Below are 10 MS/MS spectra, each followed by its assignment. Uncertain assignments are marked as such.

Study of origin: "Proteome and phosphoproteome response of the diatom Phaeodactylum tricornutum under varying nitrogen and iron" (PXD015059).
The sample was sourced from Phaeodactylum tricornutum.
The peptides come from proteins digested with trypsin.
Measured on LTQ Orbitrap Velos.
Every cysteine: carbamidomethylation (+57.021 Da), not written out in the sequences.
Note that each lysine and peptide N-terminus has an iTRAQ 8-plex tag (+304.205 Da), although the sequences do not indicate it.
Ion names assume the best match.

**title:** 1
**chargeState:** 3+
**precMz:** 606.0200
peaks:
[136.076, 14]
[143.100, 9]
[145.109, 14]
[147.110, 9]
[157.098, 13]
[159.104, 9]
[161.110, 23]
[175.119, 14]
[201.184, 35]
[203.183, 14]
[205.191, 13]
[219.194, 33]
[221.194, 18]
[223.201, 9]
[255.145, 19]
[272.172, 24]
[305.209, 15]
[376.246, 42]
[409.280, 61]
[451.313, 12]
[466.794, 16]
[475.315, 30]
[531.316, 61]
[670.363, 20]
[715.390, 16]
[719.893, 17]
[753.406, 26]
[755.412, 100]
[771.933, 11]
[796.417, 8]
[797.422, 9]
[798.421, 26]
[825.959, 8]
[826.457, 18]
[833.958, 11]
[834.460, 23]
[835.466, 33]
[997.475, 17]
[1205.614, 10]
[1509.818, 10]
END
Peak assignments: 175.119 (y1 +R), 272.172 (y2 +P), 409.280 (y4^2+ +KL), 466.794 (y5^2+ +D), 531.316 (y6^2+ +E), 670.363 (y8^2+ +YD), 719.893 (y9^2+ +V), 376.246 (b1 +A), 475.315 (b2 +V), 753.406 (b4 +YD), 997.475 (b6 +ED), 715.390 (b7^2+ +K), 771.933 (b8^2+ +L), 255.145 (y2-NH3), 136.076 (Y immonium), 305.209 (intact tag)
Possible peptides:
- AVYDEDKLPR with an M+2 precursor (0.99)
Mods: only the fixed ones
Elemental formula: C67[13C]14H132N20[15N]2O24
Cleavages seen: 8 of 9

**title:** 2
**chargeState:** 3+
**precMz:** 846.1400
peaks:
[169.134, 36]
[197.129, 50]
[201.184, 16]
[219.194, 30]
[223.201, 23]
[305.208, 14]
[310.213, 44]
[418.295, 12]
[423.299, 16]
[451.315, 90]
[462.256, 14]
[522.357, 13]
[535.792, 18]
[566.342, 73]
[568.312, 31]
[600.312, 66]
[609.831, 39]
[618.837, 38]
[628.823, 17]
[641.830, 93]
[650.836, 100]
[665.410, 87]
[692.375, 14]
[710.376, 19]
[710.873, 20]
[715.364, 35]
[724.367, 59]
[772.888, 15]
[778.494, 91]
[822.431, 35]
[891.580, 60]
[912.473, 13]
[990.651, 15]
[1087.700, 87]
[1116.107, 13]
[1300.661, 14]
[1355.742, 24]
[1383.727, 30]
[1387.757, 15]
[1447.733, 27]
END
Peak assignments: 451.315 (y1 +K), 566.342 (y2 +D), 665.410 (y3 +V), 778.494 (y4 +L), 891.580 (y5 +I), 990.651 (y6 +V), 1087.700 (y7 +P), 462.256 (b5^2+), 535.792 (b6^2+ +F), 600.312 (b7^2+ +E), 1300.661 (b8 +T), 650.836 (b8^2+), 1447.733 (b9 +F), 724.367 (b9^2+), 772.888 (b10^2+ +P), 822.431 (b11^2+ +V), 641.830 (b8-H2O^2+), 1383.727 (b9-CH4SO), 715.364 (b9-H2O^2+), 169.134 (int. PV-CO), 197.129 (int. PV), 310.213 (int. PVI)
Possible peptides:
- RM[Oxidation]PAFFETFPVILVDK with an M+2 precursor (0.90)
- RMP[Oxidation]AFFETFPVILVDK with an M+2 precursor (0.05)
Mods: oxidation on M2
Elemental formula: C106[13C]14H188N26[15N]2O29S
Cleavages seen: 11 of 15

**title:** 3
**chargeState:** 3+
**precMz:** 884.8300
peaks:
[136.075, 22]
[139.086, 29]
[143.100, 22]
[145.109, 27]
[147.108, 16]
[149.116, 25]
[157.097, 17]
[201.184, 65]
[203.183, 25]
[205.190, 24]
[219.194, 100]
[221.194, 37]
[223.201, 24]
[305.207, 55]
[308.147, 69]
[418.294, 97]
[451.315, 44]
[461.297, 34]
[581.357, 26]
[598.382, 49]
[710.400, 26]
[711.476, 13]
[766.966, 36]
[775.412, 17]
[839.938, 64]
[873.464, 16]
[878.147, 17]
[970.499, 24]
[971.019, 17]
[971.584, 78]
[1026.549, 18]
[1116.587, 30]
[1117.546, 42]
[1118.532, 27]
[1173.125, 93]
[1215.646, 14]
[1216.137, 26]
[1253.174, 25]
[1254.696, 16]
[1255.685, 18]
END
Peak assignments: 451.315 (y1 +K), 598.382 (y2 +F), 711.476 (y3 +I), 971.584 (y5 +PY), 766.966 (y7^2+ +KE), 1116.587 (y12^2+), 418.294 (b1 +L), 581.357 (b2 +Y), 710.400 (b3 +E), 873.464 (b4 +Y), 1117.546 (b6 +ED), 775.412 (b7^2+ +K), 839.938 (b8^2+ +E), 1026.549 (b11^2+ +PYI), 878.147 (prec-NH3^3+), 136.075 (Y immonium)
Possible peptides:
- LYEYEDKEPYIFK with an M+3 precursor (0.99)
Mods: only the fixed ones
Elemental formula: C105[13C]21H189N24[15N]3O34
Cleavages seen: 10 of 12

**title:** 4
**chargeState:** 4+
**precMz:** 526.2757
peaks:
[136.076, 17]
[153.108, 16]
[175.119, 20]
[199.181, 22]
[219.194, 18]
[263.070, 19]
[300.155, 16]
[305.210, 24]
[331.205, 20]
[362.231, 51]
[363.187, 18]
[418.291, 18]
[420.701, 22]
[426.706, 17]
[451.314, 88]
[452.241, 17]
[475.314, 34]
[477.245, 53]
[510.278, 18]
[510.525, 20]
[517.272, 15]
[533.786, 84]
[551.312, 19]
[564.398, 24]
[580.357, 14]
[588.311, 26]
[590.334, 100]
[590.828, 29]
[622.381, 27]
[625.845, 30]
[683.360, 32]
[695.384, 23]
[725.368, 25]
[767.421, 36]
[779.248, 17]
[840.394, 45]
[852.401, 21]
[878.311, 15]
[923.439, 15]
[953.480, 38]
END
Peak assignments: 175.119 (y1 +R), 517.272 (y4 +Q[Deamidated]VN), 588.311 (y5 +A), 725.368 (y6 +H), 363.187 (y6^2+), 840.394 (y7 +D), 420.701 (y7^2+), 953.480 (y8 +I), 477.245 (y8^2+), 533.786 (y9^2+ +I), 625.845 (y11^2+ +AL), 683.360 (y12^2+ +D), 362.231 (b1 +G), 475.314 (b2 +L), 852.401 (b5 +DM[Oxidation]D), 923.439 (b6 +A), 510.278 (prec-CH4SO^4+), 263.070 (int. DM[Oxidation]), 300.155 (int. DAL), 305.210 (intact tag), 510.525 (prec-CH4SO^4+ M+1)
Possible peptides:
- GLDM[Oxidation]DALIIDHAQ[Deamidated]VNR (0.60)
- GLDM[Oxidation]DALIIDHAQVN[Deamidated]R (0.35)

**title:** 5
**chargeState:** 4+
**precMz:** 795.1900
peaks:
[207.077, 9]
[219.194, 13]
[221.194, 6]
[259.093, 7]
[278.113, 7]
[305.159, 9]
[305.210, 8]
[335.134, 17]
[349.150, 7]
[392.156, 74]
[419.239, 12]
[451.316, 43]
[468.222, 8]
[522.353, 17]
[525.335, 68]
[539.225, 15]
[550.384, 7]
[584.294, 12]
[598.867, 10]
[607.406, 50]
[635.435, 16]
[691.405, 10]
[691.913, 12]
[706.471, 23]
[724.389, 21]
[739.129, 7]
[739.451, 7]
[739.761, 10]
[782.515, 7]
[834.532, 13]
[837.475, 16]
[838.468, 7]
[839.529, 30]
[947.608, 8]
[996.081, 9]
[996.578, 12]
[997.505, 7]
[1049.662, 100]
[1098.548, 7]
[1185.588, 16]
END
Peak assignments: 451.316 (y1 +K), 550.384 (y2 +V), 607.406 (y3 +G), 706.471 (y4 +V), 834.532 (y5 +Q), 947.608 (y6 +L), 996.081 (y16^2+), 724.389 (b4), 837.475 (b5 +L), 997.505 (b6 +C), 1098.548 (b7 +T), 1185.588 (b8 +S), 349.150 (int. FSN), 305.210 (intact tag), 996.578 (y16^2+ M+1)
Possible peptides:
- AFSNLCTSPSGVLFENSLLQVGVK with an M+2 precursor (0.80)
- AFSNLCTSPSGVLFEN[Deamidated]SLLQVGVK with an M+1 precursor (0.05)

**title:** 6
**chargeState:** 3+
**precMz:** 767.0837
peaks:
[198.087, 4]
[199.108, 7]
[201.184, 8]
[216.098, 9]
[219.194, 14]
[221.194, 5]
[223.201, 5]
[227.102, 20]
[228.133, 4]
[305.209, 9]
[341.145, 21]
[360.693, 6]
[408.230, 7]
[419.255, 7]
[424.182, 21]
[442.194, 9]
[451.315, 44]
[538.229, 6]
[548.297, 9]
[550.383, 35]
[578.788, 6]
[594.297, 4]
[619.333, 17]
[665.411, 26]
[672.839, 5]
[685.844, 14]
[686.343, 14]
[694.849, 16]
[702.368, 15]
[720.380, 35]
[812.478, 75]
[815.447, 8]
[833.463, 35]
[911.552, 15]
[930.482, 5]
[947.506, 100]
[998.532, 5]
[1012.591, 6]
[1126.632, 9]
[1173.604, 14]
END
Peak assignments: 451.315 (y1 +K), 550.383 (y2 +V), 665.411 (y3 +D), 812.478 (y4 +F), 911.552 (y5 +V), 1012.591 (y6 +T), 1126.632 (y7 +N), 419.255 (b1 +N), 548.297 (b2 +Q[Deamidated]), 619.333 (b3 +A), 720.380 (b4 +T), 833.463 (b5 +I), 947.506 (b6 +N), 1173.604 (b8 +PE), 702.368 (b4-H2O), 815.447 (b5-H2O), 930.482 (b6-NH3), 198.087 (int. NT-H2O), 199.108 (int. PE-CO), 216.098 (int. NT), 227.102 (int. PE), 228.133 (int. IN), 341.145 (int. NPE), 442.194 (int. PENT), 305.209 (intact tag)
Possible peptides:
- NQ[Deamidated]ATINPENTVFDVK (0.95)
Mods: deamidation on Q2
Elemental formula: C87[13C]14H163N25[15N]2O33
Error: -1.1 ppm
Cleavages seen: 13 of 14

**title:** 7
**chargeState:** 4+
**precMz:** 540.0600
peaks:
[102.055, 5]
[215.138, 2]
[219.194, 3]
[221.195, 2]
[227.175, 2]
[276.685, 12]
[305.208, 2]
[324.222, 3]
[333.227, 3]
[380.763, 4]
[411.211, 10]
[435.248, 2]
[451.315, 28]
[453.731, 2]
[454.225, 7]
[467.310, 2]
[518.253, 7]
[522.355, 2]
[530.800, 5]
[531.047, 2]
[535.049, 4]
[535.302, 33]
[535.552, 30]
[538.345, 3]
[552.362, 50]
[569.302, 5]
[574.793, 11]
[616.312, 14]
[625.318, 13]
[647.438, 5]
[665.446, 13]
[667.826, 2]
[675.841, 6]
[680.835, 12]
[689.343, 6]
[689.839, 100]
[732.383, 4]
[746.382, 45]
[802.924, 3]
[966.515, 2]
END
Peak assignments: 451.315 (y1 +K), 552.362 (y2 +T), 276.685 (y2^2+), 665.446 (y3 +L), 333.227 (y3^2+), 453.731 (b5^2+), 518.253 (b6^2+ +E), 574.793 (b7^2+ +L), 625.318 (b8^2+ +T), 689.839 (b9^2+ +E), 746.382 (b10^2+ +L), 802.924 (b11^2+ +L), 647.438 (y3-H2O), 324.222 (y3-H2O^2+), 380.763 (y4-H2O^2+), 732.383 (y10-NH3^2+), 616.312 (b8-H2O^2+), 680.835 (b9-H2O^2+), 535.302 (prec-H2O^4+), 535.552 (prec-NH3^4+), 215.138 (int. LT), 227.175 (int. LL), 102.055 (E immonium)
Possible peptides:
- SRQDDELTELLTK with an M+1 precursor (0.99)
Mods: only the fixed ones
Elemental formula: C78[13C]14H158N24[15N]2O32
Cleavages seen: 8 of 12

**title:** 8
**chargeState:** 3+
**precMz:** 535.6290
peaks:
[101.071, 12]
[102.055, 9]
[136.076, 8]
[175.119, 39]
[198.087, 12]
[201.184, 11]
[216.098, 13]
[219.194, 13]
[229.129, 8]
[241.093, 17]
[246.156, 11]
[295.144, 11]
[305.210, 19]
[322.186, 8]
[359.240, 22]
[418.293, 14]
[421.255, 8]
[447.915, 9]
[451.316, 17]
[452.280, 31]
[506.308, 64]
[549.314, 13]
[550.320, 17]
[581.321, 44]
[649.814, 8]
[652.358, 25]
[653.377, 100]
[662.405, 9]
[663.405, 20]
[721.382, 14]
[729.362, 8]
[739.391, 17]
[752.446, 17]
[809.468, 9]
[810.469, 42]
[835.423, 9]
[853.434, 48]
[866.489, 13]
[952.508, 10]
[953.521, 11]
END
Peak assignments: 175.119 (y1 +R), 246.156 (y2 +A), 359.240 (y3 +I), 506.308 (y4 +F), 653.377 (y5 +F), 752.446 (y6 +V), 866.489 (y7 +N), 953.521 (y8 +S), 452.280 (b1 +F), 581.321 (b2 +Q[Deamidated]), 652.358 (b3 +A), 739.391 (b4 +S), 853.434 (b5 +N), 952.508 (b6 +V), 229.129 (y2-NH3), 721.382 (b4-H2O), 835.423 (b5-H2O), 295.144 (int. FF), 305.210 (intact tag)
Possible peptides:
- FQ[Deamidated]ASNVFFIAR (0.99)
Mods: deamidation on Q2
Elemental formula: C69[13C]7H113N18[15N]O19
Error: -0.8 ppm
Cleavages seen: 10 of 10

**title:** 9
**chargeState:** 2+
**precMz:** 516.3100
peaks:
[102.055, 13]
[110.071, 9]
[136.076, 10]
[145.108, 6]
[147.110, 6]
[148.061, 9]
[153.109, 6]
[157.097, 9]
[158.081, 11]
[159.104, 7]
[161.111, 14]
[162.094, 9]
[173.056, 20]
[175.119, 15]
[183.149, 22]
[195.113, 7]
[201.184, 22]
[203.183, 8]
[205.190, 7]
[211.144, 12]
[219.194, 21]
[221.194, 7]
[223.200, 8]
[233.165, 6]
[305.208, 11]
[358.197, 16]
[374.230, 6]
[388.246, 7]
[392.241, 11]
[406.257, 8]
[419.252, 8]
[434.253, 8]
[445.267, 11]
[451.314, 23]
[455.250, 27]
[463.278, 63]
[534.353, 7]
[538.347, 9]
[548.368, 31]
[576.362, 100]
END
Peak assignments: 148.061 (y1 +E), 358.197 (y3 +PI), 455.250 (y4 +P), 406.257 (b1 +T), 463.278 (b2 +G), 576.362 (b3 +L), 445.267 (b2-H2O), 548.368 (a3), 183.149 (int. LP-CO), 195.113 (int. PP), 211.144 (int. LP), 102.055 (E immonium)
Possible peptides:
- TGLPPIE with an M+1 precursor (0.90)
Mods: only the fixed ones
Elemental formula: C40[13C]7H79N10[15N]O14
Cleavages seen: 5 of 6

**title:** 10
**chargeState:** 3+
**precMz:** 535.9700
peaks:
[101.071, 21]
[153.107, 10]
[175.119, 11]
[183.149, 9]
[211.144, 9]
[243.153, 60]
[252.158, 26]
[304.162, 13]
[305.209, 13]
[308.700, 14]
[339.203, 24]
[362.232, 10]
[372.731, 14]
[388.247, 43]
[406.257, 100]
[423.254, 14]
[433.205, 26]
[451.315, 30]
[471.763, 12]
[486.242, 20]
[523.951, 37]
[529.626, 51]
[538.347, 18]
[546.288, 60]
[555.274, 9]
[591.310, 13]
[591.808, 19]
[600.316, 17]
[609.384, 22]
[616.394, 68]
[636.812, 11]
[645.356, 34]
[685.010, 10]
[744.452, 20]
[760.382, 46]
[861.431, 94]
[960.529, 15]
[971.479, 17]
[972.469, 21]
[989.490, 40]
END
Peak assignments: 175.119 (y1 +R), 304.162 (y2 +E), 433.205 (y3 +E), 546.288 (y4 +L), 645.356 (y5 +V), 760.382 (y6 +D), 861.431 (y7 +T), 989.490 (y8 +Q), 600.316 (y10^2+ +PL), 406.257 (b1 +T), 616.394 (b3 +PL), 744.452 (b4 +Q), 960.529 (b6 +TD), 971.479 (y8-H2O), 972.469 (y8-NH3), 486.242 (y8-H2O^2+), 591.310 (y10-H2O^2+), 591.808 (y10-NH3^2+), 529.626 (prec-H2O^3+), 183.149 (int. PL-CO), 211.144 (int. PL), 339.203 (int. PLQ), 555.274 (int. PLQTD), 101.071 (Q immonium)
Possible peptides:
- TPLQTDVLEER with an M+1 precursor (0.99)
Mods: only the fixed ones
Elemental formula: C62[13C]7H117N18[15N]O24
Cleavages seen: 9 of 10